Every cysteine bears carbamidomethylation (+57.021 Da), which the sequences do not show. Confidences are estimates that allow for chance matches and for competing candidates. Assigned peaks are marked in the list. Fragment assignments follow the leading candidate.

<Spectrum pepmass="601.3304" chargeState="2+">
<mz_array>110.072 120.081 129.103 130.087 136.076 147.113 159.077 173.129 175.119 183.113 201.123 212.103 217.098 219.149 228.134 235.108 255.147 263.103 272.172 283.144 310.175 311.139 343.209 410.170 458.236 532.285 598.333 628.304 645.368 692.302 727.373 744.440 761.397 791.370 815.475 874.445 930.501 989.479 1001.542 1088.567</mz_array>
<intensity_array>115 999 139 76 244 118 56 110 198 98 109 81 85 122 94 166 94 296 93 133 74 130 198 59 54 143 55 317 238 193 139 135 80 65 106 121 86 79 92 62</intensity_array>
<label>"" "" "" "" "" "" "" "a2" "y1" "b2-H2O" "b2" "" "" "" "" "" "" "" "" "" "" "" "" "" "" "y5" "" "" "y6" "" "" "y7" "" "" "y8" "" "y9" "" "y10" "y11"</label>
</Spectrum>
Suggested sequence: LSADAVLSQAAR
Match confidence: 99%
Chemical formula: C50H88N16O18
Calculated monoisotopic mass: 1200.6463 Da
Share of listed intensity explained: 24%
Backbone bonds with an ion: 8 of 11
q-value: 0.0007
Observed mass: 1200.646 Da
Stretches of unproven order: S8-A11

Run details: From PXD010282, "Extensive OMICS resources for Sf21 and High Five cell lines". Species listed for the study: Spodoptera frugiperda and Trichoplusia ni. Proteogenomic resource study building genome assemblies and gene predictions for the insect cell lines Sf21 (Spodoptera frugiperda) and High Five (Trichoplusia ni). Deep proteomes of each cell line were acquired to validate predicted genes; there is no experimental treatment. Recorded for this sample: strain: Sf21; material: cells; extract: tryptic peptides, high pH reversed-phase prefractionated; method: MaxQuant Andromeda peak list, HCD FTMS. The protease used was trypsin. Charge deconvolution was applied to those fragments whose charge was readable.